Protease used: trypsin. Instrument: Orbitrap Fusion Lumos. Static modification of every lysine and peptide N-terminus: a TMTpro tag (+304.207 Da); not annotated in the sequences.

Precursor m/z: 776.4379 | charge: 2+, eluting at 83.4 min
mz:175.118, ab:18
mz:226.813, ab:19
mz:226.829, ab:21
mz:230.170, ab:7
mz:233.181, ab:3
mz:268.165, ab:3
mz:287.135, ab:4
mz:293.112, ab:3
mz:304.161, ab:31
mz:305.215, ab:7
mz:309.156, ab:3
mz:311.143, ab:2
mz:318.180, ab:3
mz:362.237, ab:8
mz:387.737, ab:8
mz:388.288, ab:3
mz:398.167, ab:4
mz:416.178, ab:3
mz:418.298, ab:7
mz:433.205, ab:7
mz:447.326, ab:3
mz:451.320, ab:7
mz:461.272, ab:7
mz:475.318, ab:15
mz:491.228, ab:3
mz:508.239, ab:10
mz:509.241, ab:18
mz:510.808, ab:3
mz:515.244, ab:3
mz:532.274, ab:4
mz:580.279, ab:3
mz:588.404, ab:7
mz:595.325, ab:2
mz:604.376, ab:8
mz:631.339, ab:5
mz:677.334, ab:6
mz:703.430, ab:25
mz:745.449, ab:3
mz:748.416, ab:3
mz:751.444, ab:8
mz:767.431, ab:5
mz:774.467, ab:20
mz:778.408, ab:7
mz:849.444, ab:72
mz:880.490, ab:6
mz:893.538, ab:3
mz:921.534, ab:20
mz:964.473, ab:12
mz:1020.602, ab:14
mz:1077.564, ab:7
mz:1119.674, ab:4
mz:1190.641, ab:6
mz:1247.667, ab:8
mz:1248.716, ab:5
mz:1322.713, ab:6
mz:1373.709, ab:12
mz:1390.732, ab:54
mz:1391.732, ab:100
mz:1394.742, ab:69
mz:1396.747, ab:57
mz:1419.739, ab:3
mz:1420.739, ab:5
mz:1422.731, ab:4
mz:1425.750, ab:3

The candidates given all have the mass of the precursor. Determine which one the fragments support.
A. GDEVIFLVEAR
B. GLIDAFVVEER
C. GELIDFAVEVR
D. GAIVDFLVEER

It's B: GLIDAFVVEER.

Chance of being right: 99%
Interpreted peaks:
  175.118 y1
  287.135 y2-NH3
  304.161 y2
  305.215 whole tag
  318.180 internal AFV
  362.237 b1
  416.178 y3-NH3
  433.205 y3
  447.326 a2
  475.318 b2
  515.244 y4-NH3
  532.274 y4
  588.404 b3
  631.339 y5
  703.430 b4
  767.431 precursor-H2O²⁺
  774.467 b5
  778.408 y6
  849.444 y7
  893.538 a6
  921.534 b6
  964.473 y8
  1020.602 b7
  1077.564 y9
  1119.674 b8
  1190.641 y10
  1248.716 b9